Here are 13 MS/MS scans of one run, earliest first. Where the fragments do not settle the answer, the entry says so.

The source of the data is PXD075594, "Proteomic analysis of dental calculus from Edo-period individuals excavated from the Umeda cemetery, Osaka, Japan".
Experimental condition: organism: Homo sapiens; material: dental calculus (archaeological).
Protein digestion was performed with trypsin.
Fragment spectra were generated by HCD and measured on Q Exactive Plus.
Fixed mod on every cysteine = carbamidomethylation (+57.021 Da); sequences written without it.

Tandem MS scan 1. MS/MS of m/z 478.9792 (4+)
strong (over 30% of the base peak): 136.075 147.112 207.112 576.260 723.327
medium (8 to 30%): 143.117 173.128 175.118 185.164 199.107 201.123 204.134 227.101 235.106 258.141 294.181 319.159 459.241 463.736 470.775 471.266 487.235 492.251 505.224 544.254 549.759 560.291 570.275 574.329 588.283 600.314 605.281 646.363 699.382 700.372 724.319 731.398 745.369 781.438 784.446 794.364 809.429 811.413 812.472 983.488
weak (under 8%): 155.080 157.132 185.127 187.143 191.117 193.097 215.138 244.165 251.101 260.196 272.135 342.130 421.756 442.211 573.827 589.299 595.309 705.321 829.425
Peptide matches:
  GRSWTPEN[Deamidated]GPEGGRPGEK with an M+1 precursor (probable, 90%)
Residues whose order the peaks leave open: G1-W4, P6-E7, G12-E17
What each peak is:
  147.11 y1
  258.14 y2-H2O
  342.13 internal-PEN[Deamidated]
  442.21 y13^3
  459.24 a4
  463.74 y9^2
  487.24 b4
  492.25 y10^2
  549.76 y11^2
  560.29 a5
  570.28 b5-H2O
  588.28 b5
  605.28 y12-H2O^2
  700.37 y7
  811.41 y8-H2O
  829.43 y8
  983.49 y10

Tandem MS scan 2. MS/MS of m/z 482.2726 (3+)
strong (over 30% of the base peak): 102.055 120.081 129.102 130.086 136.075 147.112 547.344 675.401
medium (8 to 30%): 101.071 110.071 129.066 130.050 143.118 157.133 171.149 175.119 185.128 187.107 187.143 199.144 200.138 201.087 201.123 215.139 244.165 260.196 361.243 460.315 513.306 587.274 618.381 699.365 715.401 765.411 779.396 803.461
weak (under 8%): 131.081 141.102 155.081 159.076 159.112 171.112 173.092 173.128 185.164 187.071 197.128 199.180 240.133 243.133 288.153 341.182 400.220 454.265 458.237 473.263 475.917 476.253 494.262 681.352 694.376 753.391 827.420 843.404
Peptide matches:
  AKAQ[Deamidated]LEGAGATVSLK (probable, 95%)
Residues whose order the peaks leave open: A1-K2, A3-Q4, T11-S13
What each peak is:
  102.06 imm(E)
  129.10 y1-H2O
  130.09 y1-NH3
  147.11 y1
  200.14 b2
  215.14 y4-NH3^2
  260.20 y2
  288.15 internal-TVS
  341.18 b7-H2O^2
  400.22 b4
  458.24 y10-NH3^2
  513.31 b5
  547.34 y5
  618.38 y6
  675.40 y7
  681.35 b7-H2O
  699.37 b7
  803.46 y9
  827.42 b9

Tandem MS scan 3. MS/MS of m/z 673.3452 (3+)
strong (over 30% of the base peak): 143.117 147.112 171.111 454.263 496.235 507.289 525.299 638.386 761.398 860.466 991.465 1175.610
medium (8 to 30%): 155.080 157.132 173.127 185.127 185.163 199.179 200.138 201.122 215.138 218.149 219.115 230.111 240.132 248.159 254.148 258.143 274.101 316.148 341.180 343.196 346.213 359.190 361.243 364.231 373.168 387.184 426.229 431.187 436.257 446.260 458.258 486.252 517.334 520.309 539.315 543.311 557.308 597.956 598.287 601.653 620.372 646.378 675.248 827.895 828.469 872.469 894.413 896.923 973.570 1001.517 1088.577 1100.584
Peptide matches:
  ILHSQ[Deamidated]FTAKPGFEDEVAK (favoured, 80%)
  something else (outside chance, 20%)
What each peak is:
  147.11 y1
  199.18 a2
  200.14 y2-H2O
  201.12 y2-NH3
  218.15 y2
  364.23 b3
  431.19 internal-PGFE
  446.26 y4
  496.24 y9^2
  597.96 y16^3
  598.29 y16^3 M+1
  827.90 y15^2
  894.41 y8
  991.47 y9

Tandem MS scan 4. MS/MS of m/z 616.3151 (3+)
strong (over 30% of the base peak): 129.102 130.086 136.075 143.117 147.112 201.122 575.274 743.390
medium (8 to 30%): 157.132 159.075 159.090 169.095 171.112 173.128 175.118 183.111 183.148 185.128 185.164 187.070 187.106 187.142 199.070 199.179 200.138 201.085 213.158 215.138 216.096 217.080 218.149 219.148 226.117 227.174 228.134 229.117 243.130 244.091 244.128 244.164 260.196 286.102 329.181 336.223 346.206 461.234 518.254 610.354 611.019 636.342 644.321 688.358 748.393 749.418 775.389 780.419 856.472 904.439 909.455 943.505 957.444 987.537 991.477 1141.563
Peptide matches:
  KLTN[Deamidated]EGVLSESIGGDQAK (probable, 95%)
Residues whose order the peaks leave open: K1-G6
What each peak is:
  129.10 y1-H2O
  130.09 y1-NH3
  147.11 y1
  200.14 y2-H2O
  201.12 y2-NH3
  218.15 y2
  228.13 internal-IGG
  329.18 y3-NH3
  346.21 y3
  461.23 y4
  518.25 y5
  575.27 y6
  644.32 b6
  688.36 y7
  743.39 b7
  775.39 y8
  856.47 b8
  904.44 y9
  943.51 b9
  1141.56 b11-H2O

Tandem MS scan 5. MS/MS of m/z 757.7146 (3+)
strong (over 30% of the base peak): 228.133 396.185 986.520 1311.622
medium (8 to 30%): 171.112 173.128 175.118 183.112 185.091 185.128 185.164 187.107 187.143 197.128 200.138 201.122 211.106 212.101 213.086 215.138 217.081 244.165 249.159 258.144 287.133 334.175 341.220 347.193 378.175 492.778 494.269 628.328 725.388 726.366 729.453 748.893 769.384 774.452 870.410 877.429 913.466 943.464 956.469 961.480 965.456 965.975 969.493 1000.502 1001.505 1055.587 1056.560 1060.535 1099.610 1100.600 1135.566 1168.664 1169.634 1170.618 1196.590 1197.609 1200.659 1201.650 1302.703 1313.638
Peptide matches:
  INLSETTSIDGLRPHSGSVEAS with an M+1 precursor (uncertain, 60%)
  something else (uncertain, 40%)
What each peak is:
  200.14 a2
  211.11 b2-NH3
  228.13 b2
  341.22 b3
  378.18 y8-H2O^2
  965.46 y19^2
  1135.57 p^2
  1196.59 y12
  1311.62 y13

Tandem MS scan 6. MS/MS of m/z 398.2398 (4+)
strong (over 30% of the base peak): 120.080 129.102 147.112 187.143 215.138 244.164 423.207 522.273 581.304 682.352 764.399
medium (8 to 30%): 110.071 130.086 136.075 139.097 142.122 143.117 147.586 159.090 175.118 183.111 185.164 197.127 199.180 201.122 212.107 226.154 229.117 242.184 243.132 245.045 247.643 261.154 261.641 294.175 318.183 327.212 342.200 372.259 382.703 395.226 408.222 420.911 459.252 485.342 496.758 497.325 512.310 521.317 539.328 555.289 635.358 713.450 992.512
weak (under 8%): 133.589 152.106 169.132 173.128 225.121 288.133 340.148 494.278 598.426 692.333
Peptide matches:
  RHEVLQ[Deamidated]LDLLKPK (secure, 99%)
Residues whose order the peaks leave open: R1-H2
What each peak is:
  110.07 imm(H)
  129.10 y1-H2O
  130.09 y1-NH3
  147.11 y1
  147.59 b2^2
  212.11 b3^2
  226.15 y2-H2O
  244.16 y2
  261.64 b4^2
  318.18 b5^2
  342.20 internal-EVL
  372.26 y3
  382.70 b6^2
  423.21 b3
  485.34 y4
  494.28 a4
  496.76 b8^2
  522.27 b4
  598.43 y5
  635.36 b5
  713.45 y6
  764.40 b6
  992.51 b8

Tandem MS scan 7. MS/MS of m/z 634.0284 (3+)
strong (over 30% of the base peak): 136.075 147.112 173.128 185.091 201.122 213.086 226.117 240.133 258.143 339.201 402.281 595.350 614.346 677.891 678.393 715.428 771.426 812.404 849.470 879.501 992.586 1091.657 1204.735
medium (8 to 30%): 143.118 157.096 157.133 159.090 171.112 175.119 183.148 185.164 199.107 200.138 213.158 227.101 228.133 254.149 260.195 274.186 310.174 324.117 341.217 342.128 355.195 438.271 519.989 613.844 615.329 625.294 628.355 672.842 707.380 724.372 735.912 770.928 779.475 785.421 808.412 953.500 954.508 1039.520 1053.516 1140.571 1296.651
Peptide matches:
  DPEKPQIVLTVRGVGYK with an M+1 precursor (secure, 99%)
Residues whose order the peaks leave open: P5-Q6, T10-G15
What each peak is:
  136.08 imm(Y)
  147.11 y1
  185.09 a2
  213.09 b2
  227.10 b4-NH3^2
  310.17 y2
  324.12 b3-H2O
  339.20 internal-PQI
  341.22 internal-QIV
  342.13 b3
  355.20 internal-PEK
  438.27 internal-PQIV
  519.99 y14^3
  595.35 y16^3
  715.43 y13^2
  779.48 y14^2
  808.41 b7
  879.50 y8
  992.59 y9
  1091.66 y10
  1204.74 y11

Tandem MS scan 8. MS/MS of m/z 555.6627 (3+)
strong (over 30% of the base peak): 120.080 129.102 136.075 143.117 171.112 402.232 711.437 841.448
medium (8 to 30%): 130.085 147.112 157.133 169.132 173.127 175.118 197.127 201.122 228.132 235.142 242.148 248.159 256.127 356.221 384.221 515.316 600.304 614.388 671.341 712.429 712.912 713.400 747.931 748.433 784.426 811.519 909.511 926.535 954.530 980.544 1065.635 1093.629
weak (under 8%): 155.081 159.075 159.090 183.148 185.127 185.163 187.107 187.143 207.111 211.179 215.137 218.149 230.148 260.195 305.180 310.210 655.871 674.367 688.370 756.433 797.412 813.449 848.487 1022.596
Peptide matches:
  GLALSRQN[Deamidated]LPVLPGTK (favoured, 65%)
  GLALSRQ[Deamidated]NLPVLPGTK (outside chance, 35%)
The site of the modification is ambiguous.
What each peak is under the best match:
  129.10 y1-H2O
  130.09 y1-NH3
  143.12 a2
  147.11 y1
  155.08 internal-PG
  157.13 internal-LA-CO
  159.08 internal-GT
  169.13 internal-PV-CO
  171.11 b2
  173.13 internal-LS-CO
  185.13 internal-LA
  197.13 internal-PV
  201.12 internal-LS
  230.15 y2-H2O
  242.15 b3
  248.16 y2
  256.13 internal-PGT
  305.18 y3
  310.21 internal-LPV
  356.22 y7^2
  384.22 y4-H2O
  402.23 y4
  515.32 y5
  614.39 y6
  655.87 y12^2
  711.44 y7
  747.93 y14^2
  748.43 y14^2 M+1
  813.45 a8
  841.45 b8
  926.54 a9
  954.53 b9

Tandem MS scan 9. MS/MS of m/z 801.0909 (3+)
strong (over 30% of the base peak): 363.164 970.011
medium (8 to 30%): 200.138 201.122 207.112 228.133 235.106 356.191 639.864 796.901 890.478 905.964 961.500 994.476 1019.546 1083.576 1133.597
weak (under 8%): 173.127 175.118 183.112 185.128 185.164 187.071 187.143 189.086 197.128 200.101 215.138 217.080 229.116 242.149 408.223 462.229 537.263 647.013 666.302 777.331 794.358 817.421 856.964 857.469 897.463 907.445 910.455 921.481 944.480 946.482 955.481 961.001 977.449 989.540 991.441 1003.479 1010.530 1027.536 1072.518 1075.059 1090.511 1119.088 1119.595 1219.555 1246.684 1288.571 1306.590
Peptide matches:
  YAQVPEVSFLRTYVREDTVK with an M+1 precursor (probable, 90%)
Residues whose order the peaks leave open: V7-E16, D17-K20
What each peak is:
  173.13 internal-TV-CO
  183.11 internal-TV-H2O
  189.09 internal-DT-CO
  197.13 internal-VP
  200.10 internal-AQ
  200.14 internal-QV-CO
  201.12 internal-TV
  207.11 a2
  217.08 internal-DT
  228.13 internal-QV
  229.12 internal-EV
  235.11 b2
  363.16 b3
  462.23 b4
  856.96 y14^2
  857.47 y14^2 M+1
  921.48 y15^2
  961.00 b16-H2O^2
  961.50 b16-NH3^2
  970.01 b16^2
  1003.48 b9-H2O
  1010.53 y17-H2O^2
  1019.55 y17^2
  1075.06 y18-NH3^2
  1083.58 y18^2
  1119.09 y19^2
  1119.60 y19^2 M+1

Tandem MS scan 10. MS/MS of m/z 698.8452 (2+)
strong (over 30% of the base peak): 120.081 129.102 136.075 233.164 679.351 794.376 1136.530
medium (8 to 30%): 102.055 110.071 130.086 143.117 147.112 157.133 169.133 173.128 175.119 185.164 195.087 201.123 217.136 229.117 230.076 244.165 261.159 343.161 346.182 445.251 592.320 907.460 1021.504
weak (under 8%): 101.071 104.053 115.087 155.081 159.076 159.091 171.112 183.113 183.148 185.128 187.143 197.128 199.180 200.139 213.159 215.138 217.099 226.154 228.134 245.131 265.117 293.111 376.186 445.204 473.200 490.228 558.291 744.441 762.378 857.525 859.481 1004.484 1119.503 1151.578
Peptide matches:
  FLN[Deamidated]NLDSFVGGGR (secure, 99%)
Residues whose order the peaks leave open: F1-L2
What each peak is:
  120.08 imm(F)
  175.12 y1
  200.14 internal-NL-CO
  201.12 internal-LN[Deamidated]-CO
  228.13 internal-NL
  229.12 internal-LN[Deamidated]
  230.08 internal-N[Deamidated]N
  233.16 a2
  261.16 b2
  343.16 internal-LN[Deamidated]N
  346.18 y4
  376.19 b3
  445.25 y5
  473.20 b4-NH3
  490.23 b4
  592.32 y6
  679.35 y7
  794.38 y8
  907.46 y9
  1004.48 y10-NH3
  1021.50 y10
  1119.50 y11-NH3
  1136.53 y11

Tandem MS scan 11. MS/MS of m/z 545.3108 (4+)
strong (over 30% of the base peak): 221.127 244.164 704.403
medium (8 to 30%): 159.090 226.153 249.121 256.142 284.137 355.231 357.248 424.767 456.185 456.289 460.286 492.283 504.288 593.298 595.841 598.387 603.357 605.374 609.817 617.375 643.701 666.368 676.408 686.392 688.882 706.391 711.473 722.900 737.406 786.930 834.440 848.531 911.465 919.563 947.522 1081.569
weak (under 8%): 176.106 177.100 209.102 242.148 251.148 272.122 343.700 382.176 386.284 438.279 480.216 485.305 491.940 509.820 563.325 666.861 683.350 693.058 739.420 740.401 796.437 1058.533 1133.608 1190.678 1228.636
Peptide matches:
  TFVRLSPWGDVAHILQLPK with an M+1 precursor (secure, 99%)
Residues whose order the peaks leave open: T1-F2, V3-R4, G9-D10, P18-K19
What each peak is:
  159.09 imm(W)
  209.10 internal-AH
  221.13 a2
  226.15 y2-H2O
  242.15 internal-LQ
  244.16 y2
  249.12 b2
  251.15 internal-HI
  256.14 internal-PW-CO
  272.12 internal-GDV
  284.14 internal-PW
  343.70 b6-H2O^2
  355.23 internal-ILQ
  357.25 y3
  424.77 y7^2
  456.19 internal-PWGD
  456.29 internal-VRLS
  460.29 y8^2
  485.31 y4
  491.94 y13^3
  504.29 b4
  509.82 y9^2
  595.84 y11^2
  598.39 y5
  617.38 b5
  643.70 y17^3
  676.41 a6
  686.39 b6-H2O
  688.88 y12^2
  704.40 b6
  711.47 y6
  737.41 y13^2
  848.53 y7
  919.56 y8
  1190.68 y11

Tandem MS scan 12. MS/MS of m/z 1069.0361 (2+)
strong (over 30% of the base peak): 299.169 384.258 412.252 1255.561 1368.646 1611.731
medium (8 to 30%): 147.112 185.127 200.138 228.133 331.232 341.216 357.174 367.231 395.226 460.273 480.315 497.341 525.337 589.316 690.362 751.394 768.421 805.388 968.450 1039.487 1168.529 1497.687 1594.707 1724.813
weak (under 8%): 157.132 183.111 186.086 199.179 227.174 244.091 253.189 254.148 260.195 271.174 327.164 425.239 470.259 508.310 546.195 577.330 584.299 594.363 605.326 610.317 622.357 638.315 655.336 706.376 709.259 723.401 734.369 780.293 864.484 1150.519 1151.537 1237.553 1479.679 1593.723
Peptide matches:
  LANLINELSEAYDTEEALK with an M+1 precursor (secure, 99%)
Residues whose order the peaks leave open: L1-A2
What each peak is:
  147.11 y1
  157.13 a2
  185.13 b2
  186.09 internal-AN
  199.18 internal-LI-CO
  200.14 internal-NL-CO
  227.17 internal-LI
  228.13 internal-NL
  244.09 internal-NE
  260.20 y2
  271.17 a3
  299.17 b3
  331.23 y3
  341.22 internal-NLI
  357.17 internal-INE
  384.26 a4
  395.23 b4-NH3
  412.25 b4
  460.27 y4
  470.26 internal-LINE
  497.34 a5
  508.31 b5-NH3
  525.34 b5
  589.32 y5
  622.36 b6-NH3
  690.36 y6
  751.39 b7-NH3
  768.42 b7
  805.39 y7
  864.48 b8-NH3
  968.45 y8
  1039.49 y9
  1150.52 y10-H2O
  1168.53 y10
  1237.55 y11-H2O
  1255.56 y11
  1368.65 y12
  1479.68 y13-H2O
  1497.69 y13
  1593.72 y14-H2O
  1594.71 y14-NH3
  1611.73 y14
  1724.81 y15

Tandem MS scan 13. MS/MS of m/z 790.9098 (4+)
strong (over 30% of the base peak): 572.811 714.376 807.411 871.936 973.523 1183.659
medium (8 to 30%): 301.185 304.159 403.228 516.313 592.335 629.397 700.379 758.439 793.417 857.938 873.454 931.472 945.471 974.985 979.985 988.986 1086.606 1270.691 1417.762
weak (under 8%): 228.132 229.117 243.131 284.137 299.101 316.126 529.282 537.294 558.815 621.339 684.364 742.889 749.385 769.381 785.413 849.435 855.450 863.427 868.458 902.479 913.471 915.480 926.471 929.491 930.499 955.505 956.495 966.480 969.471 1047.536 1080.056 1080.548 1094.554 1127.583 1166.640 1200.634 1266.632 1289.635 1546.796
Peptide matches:
  RSGTRPVGYVAPWWEFSPITNELLVER with an M+1 precursor (probable, 90%)
Residues whose order the peaks leave open: R1-V10, T20-N21, E26-R27
What each peak is:
  229.12 internal-VE
  243.13 internal-EL
  284.14 b3-NH3
  304.16 y2
  316.13 internal-WE
  403.23 y3
  516.31 y4
  537.29 b10^2
  572.81 b11^2
  592.34 y10^2
  621.34 b12^2
  629.40 y5
  700.38 y12-H2O^2
  714.38 b13^2
  758.44 y6
  807.41 b14^2
  855.45 y7-NH3
  857.94 y14-H2O^2
  863.43 b15-NH3^2
  871.94 b15^2
  945.47 b16^2
  955.51 y8-H2O
  956.50 b9-H2O
  973.52 y8
  979.99 b17-H2O^2
  988.99 b17^2
  1086.61 y9
  1127.58 b11-NH3
  1166.64 y10-NH3
  1183.66 y10
  1270.69 y11
  1417.76 y12
  1546.80 y13